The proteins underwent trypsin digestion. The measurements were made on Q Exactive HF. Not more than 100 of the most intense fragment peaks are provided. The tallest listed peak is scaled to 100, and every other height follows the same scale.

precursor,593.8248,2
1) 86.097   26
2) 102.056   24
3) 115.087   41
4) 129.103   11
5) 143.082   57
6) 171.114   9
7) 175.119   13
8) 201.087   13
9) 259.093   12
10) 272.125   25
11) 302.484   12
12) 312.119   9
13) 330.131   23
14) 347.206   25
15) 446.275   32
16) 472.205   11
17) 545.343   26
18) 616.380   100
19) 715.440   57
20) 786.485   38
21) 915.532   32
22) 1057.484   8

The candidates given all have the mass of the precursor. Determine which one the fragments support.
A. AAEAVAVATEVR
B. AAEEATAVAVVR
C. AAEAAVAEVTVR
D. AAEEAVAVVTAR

AAEEAVAVVTAR, option D.

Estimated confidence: firm, 99%
Fragment annotation: 616.380 is y6, 143.082 is b2, 115.087 is a2, 786.485 is y8, 915.532 is y9, 446.275 is y4, 545.343 is y5, 347.206 is y3, 272.125 is b3, 102.056 is immonium E, 330.131 is internal AEE, 175.119 is y1, 201.087 is internal AE, 259.093 is internal EE, 472.205 is b5, 312.119 is internal AEE-H2O, 171.114 is internal AV